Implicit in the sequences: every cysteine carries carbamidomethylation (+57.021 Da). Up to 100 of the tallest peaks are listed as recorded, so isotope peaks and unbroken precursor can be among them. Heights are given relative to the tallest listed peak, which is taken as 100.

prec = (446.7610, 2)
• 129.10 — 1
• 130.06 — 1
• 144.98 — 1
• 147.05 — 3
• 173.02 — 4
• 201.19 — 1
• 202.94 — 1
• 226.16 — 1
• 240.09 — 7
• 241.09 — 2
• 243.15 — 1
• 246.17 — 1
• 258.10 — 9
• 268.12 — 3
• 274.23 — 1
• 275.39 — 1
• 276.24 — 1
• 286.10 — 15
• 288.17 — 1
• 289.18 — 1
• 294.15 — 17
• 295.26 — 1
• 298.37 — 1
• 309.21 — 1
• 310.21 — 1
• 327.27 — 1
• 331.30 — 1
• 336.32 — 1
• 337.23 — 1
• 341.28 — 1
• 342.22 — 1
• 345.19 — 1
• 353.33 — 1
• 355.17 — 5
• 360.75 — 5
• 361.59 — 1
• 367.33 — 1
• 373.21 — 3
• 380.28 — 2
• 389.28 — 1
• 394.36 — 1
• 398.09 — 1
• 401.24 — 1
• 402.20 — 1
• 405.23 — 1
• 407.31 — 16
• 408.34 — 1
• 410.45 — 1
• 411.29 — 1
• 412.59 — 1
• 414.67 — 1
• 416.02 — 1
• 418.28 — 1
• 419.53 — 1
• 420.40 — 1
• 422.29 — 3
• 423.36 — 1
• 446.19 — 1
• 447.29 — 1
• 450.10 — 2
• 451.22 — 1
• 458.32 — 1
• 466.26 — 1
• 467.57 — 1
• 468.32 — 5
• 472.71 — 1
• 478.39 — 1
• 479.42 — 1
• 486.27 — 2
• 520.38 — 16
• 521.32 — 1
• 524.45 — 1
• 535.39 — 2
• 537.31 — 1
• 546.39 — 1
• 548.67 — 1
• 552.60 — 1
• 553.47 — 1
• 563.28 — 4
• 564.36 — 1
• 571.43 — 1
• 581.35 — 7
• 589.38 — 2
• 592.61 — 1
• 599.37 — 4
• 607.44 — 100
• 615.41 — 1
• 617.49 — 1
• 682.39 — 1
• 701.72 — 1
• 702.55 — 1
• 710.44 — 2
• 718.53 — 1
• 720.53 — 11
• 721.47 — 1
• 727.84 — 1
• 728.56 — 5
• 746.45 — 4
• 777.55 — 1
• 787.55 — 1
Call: DGLSLLFK
Estimated confidence: 99%
Modified residues: none; Molecular formula: C42H69N9O12; Monoisotopic mass: 891.5066 Da; Error: +1.0 ppm; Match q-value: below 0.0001; Protein's organism: Mus musculus; Measured neutral mass: 891.507 Da; Residues the ladder does not order: D1-G2
Ion assignments: 147.05: y1, 173.02: b2, 258.10: a3, 268.12: b3-H2O, 286.10: b3, 294.15: y2, 355.17: b4-H2O, 360.75: y6^2, 373.21: b4, 407.31: y3, 408.34: y3 M+1, 468.32: b5-H2O, 520.38: y4, 521.32: y4 M+1, 581.35: b6-H2O, 599.37: b6, 607.44: y5, 720.53: y6, 721.47: y6 M+1, 728.56: b7-H2O, 746.45: b7

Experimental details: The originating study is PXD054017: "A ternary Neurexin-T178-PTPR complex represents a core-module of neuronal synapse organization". The study's record names Mus musculus and Rattus norvegicus. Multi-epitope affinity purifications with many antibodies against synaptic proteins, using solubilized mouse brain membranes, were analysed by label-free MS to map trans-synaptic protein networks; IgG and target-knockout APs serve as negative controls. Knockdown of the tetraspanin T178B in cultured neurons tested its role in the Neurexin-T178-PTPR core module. Conditions of this sample: material: brain membrane fraction; treatment: affinity purification with anti-NRX1A; method: Orbitrap Elite, CID top10. The digesting enzyme was trypsin. The fragment scans are low resolution (about ±0.5 m/z).